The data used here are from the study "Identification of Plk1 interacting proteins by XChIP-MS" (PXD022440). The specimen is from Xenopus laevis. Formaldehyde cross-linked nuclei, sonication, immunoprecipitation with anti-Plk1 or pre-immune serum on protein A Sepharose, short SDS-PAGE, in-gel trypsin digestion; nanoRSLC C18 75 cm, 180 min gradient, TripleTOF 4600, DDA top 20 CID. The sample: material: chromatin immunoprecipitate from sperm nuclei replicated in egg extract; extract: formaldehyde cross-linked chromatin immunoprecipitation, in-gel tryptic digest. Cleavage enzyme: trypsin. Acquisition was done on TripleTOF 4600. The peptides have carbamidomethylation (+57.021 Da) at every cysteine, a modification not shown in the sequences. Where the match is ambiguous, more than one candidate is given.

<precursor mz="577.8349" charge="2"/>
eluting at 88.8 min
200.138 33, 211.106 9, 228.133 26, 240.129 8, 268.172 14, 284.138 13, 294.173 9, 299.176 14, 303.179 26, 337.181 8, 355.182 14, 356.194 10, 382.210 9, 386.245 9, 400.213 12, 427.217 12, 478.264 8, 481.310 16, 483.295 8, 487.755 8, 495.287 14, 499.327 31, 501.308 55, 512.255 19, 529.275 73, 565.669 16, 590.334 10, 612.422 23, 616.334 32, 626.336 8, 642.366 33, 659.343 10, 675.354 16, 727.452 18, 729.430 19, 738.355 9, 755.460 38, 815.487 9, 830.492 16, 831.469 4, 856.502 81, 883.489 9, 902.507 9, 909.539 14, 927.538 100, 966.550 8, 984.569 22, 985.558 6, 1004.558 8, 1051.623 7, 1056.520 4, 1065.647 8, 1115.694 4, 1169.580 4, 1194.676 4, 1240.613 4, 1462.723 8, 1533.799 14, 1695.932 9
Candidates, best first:
1) NLATLLPEQR (0.99)
Calculated mass: 1153.6455 Da
Error: +8.4 ppm
Annotated peaks: 303.179 [y2], 529.275 [y4], 642.366 [y5], 755.460 [y6], 856.502 [y7], 927.538 [y8], 228.133 [b2], 299.176 [b3], 400.213 [b4], 512.255 [y4-17], 909.539 [y8-18], 211.106 [b2-17], 382.210 [b4-18], 495.287 [b5-18], 200.138 [a2]